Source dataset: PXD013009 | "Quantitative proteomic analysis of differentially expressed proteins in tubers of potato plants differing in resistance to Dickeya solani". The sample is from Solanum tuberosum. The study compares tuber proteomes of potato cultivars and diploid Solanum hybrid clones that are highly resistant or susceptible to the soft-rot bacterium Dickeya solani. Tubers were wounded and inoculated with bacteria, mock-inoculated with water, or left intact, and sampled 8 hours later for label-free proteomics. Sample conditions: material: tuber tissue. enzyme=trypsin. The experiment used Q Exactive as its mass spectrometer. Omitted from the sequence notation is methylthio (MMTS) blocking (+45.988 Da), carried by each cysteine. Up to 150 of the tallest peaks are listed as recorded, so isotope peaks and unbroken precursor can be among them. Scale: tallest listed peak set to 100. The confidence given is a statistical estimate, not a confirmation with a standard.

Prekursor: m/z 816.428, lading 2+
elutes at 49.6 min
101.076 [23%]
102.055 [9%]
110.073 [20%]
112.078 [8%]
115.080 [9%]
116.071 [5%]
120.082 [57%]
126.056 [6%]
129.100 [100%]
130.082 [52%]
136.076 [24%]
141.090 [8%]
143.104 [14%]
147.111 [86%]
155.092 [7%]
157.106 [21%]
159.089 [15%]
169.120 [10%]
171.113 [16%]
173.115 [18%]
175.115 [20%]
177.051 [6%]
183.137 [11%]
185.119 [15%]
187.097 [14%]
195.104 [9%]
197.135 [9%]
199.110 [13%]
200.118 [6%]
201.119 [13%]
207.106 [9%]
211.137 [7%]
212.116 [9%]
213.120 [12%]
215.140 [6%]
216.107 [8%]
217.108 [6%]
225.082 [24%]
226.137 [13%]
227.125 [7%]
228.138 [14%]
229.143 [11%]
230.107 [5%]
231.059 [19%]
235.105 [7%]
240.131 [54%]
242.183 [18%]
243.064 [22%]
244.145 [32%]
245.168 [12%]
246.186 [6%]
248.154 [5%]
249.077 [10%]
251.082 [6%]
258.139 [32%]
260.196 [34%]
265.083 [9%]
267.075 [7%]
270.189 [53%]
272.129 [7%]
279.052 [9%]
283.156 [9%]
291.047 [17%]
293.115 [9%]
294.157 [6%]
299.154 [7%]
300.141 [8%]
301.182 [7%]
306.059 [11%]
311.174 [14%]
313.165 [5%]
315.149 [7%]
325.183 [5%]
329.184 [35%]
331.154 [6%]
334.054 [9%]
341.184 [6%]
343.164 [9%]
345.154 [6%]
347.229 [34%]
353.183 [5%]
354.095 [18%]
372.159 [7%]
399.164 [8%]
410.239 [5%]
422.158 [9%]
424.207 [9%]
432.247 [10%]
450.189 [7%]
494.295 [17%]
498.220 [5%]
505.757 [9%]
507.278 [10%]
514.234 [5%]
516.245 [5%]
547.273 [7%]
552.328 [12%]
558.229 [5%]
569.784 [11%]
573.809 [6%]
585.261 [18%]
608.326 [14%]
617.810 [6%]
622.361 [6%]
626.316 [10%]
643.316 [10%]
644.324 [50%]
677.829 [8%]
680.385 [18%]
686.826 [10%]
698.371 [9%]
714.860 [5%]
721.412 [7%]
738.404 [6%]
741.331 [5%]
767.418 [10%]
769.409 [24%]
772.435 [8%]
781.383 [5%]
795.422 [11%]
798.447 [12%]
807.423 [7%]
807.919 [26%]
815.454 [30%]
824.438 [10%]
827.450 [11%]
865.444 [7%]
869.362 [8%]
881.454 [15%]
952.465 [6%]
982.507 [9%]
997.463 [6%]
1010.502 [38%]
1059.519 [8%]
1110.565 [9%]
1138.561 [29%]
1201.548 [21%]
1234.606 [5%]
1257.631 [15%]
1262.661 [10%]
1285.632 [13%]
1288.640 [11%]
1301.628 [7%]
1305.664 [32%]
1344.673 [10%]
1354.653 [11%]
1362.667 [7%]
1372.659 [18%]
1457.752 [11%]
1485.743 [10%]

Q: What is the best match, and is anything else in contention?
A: RLPGQQSGGEQFSLK (high)

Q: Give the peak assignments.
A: 147.111: y(1)+, 260.196: y(2)+, 347.229: y(3)+, 494.295: y(4)+, 622.361: y(5)+, 865.444: y(8)+, 952.465: y(9)+, 1362.667: y(13)+, 270.189: b(2)+, 552.328: b(5)+, 680.385: b(6)+, 767.418: b(7)+, 824.438: b(8)+, 881.454: b(9)+, 1010.502: b(10)+, 505.757: b(10)++, 1138.561: b(11)+, 569.784: b(11)++, 1285.632: b(12)+, 643.316: b(12)++, 1372.659: b(13)+, 686.826: b(13)++, 1485.743: b(14)+, 1344.673: y(13)-H2O+, 1457.752: y(14)-H2O+, 1354.653: b(13)-H2O+, 677.829: b(13)-H2O++, 982.507: a(10)+, 1110.565: a(11)+, 1257.631: a(12)+, 807.423: p-H2O++, 807.919: p-NH3++, 102.055: E immonium, 120.082: F immonium